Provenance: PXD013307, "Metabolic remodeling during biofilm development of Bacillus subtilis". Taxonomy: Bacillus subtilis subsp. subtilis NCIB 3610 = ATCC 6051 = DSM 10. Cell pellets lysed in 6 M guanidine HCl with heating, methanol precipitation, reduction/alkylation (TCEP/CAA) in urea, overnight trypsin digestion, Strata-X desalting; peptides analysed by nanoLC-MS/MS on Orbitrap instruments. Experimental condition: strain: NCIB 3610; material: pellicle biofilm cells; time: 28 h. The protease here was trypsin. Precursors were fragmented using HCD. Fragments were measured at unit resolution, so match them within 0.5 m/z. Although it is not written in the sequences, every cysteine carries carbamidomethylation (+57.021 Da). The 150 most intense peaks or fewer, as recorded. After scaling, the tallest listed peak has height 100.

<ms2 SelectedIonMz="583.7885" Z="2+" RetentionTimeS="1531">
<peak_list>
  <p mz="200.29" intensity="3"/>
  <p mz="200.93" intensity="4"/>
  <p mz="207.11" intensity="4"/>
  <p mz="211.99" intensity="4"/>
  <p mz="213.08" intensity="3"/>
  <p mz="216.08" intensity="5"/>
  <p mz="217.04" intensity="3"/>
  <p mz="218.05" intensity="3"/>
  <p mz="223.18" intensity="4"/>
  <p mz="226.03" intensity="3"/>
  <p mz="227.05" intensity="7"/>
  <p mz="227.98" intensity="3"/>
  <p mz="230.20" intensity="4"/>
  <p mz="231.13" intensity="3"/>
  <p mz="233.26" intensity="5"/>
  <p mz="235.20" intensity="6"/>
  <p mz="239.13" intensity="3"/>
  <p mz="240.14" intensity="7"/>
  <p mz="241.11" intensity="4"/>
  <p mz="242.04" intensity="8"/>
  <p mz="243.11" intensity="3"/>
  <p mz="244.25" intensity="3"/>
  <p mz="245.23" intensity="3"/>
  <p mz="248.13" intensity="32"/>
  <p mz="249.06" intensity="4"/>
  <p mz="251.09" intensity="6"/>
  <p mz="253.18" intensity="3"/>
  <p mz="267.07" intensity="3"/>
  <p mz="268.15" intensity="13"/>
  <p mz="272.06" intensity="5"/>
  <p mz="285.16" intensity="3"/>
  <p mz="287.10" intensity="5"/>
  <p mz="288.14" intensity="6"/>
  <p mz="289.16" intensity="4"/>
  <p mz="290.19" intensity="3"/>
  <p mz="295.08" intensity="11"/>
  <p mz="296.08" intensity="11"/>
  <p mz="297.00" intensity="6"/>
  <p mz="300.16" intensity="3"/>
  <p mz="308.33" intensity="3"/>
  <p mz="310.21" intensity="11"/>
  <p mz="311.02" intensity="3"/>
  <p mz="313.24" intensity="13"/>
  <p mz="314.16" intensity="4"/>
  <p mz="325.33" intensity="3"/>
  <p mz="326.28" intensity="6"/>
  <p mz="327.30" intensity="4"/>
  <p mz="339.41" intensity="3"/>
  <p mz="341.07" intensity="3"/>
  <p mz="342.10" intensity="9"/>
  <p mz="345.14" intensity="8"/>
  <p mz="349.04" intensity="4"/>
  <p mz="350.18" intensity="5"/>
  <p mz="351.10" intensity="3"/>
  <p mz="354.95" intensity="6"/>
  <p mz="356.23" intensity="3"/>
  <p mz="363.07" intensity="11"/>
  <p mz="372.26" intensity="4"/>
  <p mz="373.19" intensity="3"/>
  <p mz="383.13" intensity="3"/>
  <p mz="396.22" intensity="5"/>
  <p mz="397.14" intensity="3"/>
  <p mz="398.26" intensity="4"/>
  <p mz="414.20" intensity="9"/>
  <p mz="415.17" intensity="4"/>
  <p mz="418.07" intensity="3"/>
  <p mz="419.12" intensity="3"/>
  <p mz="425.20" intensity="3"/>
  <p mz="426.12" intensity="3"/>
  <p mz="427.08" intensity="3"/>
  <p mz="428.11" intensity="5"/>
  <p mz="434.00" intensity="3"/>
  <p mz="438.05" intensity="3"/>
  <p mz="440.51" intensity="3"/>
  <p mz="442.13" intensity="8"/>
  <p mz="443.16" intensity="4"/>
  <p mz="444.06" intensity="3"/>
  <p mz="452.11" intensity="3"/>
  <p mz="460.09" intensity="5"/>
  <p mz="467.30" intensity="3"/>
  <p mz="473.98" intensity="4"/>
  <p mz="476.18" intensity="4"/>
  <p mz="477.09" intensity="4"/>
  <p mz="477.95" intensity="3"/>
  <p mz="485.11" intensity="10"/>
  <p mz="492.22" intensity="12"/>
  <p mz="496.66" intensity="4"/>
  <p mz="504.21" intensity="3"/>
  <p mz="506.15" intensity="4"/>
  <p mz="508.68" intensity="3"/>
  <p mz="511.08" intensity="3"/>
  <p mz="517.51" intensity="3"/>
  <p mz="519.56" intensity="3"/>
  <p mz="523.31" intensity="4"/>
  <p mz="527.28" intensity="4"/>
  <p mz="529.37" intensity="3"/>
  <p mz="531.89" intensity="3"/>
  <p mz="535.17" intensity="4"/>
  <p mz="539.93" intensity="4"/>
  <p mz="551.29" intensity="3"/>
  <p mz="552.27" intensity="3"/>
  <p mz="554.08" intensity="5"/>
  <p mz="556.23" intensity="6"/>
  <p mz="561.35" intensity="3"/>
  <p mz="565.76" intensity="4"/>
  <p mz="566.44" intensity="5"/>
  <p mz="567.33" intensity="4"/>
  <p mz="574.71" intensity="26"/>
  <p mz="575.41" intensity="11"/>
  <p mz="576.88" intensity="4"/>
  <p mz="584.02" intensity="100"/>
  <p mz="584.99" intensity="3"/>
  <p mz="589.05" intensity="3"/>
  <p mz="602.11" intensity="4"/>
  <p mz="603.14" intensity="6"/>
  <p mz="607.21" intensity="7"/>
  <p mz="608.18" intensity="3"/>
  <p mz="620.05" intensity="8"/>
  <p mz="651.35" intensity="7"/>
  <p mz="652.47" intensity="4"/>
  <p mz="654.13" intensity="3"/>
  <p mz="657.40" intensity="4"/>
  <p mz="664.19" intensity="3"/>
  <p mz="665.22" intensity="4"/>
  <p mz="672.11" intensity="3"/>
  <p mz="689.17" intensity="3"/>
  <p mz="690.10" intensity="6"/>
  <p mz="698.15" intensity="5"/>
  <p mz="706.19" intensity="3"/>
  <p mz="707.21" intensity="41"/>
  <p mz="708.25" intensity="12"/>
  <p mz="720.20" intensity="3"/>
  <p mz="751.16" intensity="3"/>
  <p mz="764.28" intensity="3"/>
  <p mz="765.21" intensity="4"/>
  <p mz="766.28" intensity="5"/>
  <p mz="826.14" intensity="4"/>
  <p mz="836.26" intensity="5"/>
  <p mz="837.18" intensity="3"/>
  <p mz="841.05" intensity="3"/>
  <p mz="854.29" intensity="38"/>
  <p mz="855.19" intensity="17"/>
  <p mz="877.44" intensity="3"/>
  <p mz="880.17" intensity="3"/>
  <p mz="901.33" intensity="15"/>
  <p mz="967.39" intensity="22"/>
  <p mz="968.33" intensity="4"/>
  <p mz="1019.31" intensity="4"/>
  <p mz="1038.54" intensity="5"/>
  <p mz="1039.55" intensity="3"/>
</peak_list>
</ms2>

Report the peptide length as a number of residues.
A total of 10 residues.

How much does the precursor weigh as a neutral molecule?
1165.562 Da, calculated as (m/z − 1.00728) × 2.

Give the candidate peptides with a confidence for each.
1. QAIFSQEDTK, probability 99%

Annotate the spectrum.
248.13 y2, 363.07 y3, 492.22 y4, 707.21 y6, 854.29 y7, 967.39 y8, 313.24 b3, 460.09 b4, 603.14 y5-NH3, 836.26 y7-H2O, 295.08 b3-H2O, 442.13 b4-H2O, 901.33 b8-H2O, 285.16 a3, 345.14 y3-H2O or y6-H2O²⁺, 574.71 precursor-H2O²⁺, 708.25 y6 M+1, 837.18 y7-H2O M+1, 855.19 y7 M+1, 968.33 y8 M+1

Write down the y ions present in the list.
y2, y3, y4, y6, y7 and y8.

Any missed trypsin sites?
None present.

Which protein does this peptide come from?
Guanylate kinase (gmk, O34328), residues 23 to 32.